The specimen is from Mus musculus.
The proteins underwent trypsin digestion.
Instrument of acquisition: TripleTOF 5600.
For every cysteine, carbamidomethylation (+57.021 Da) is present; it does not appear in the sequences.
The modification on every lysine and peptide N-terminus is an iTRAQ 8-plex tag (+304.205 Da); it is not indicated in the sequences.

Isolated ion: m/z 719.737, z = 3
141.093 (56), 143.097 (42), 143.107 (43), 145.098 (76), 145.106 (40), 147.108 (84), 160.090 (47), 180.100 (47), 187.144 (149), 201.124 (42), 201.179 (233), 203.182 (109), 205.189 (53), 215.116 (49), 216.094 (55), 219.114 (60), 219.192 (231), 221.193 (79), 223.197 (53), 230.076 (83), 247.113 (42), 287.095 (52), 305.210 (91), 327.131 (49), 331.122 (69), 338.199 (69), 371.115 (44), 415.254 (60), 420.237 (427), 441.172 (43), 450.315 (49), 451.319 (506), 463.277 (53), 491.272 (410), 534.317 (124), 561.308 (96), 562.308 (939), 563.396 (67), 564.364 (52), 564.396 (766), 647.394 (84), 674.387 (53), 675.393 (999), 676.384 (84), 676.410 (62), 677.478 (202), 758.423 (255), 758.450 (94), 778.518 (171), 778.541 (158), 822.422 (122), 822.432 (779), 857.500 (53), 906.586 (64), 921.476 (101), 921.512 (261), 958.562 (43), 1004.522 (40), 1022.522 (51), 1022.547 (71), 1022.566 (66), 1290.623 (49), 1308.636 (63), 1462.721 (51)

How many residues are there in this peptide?
Peptide length = 15 residues.

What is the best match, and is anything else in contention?
DAALM(+15.99)VTNDGATILK [99%]

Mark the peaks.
{"b4": 675.393, "b3": 562.308, "b5": 822.432, "y2": 564.396, "y1": 451.319, "b1": 420.237, "b2": 491.272, "b6": 921.512, "y3": 677.478, "y4": 778.541, "a3": 534.317, "intact tag": 305.210, "a4": 647.394, "ND internal": 230.076, "b7": 1022.547, "TND internal": 331.122, "y6": 906.586, "b10": 1308.636, "b6-CH4SO": 857.500, "a2": 463.277, "NDG internal": 287.095, "b12-H2O": 1462.721, "b10-H2O": 1290.623, "b7-H2O": 1004.522}